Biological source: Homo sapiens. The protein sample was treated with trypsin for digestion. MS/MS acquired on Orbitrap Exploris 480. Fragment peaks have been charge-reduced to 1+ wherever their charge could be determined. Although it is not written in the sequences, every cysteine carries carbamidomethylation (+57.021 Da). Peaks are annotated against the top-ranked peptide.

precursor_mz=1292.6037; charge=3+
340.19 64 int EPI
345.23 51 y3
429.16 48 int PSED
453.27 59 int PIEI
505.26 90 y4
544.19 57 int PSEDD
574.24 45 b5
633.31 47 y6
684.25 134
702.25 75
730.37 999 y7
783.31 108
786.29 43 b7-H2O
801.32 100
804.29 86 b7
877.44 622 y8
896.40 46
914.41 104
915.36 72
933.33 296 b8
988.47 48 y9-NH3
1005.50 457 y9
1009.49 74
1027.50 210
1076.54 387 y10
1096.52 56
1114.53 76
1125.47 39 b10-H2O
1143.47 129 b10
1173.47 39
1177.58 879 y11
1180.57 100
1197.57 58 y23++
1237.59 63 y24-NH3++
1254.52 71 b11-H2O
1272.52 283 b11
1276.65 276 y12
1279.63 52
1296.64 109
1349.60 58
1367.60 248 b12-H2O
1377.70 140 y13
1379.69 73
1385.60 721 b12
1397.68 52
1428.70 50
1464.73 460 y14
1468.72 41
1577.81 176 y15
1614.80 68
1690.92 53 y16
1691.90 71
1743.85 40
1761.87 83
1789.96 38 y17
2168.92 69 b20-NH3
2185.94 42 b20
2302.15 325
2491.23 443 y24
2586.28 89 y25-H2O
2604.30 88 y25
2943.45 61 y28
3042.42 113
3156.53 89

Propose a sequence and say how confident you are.
VTEDEN[Deamidated]DEPIEIPSEDDGTVLLSTVTAQFPGACGLR 95%

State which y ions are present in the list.
y3, y4, y6, y7, y8, y9, y10, y11, y12, y13, y14, y15, y16, y17, y23, y24, y25 and y28.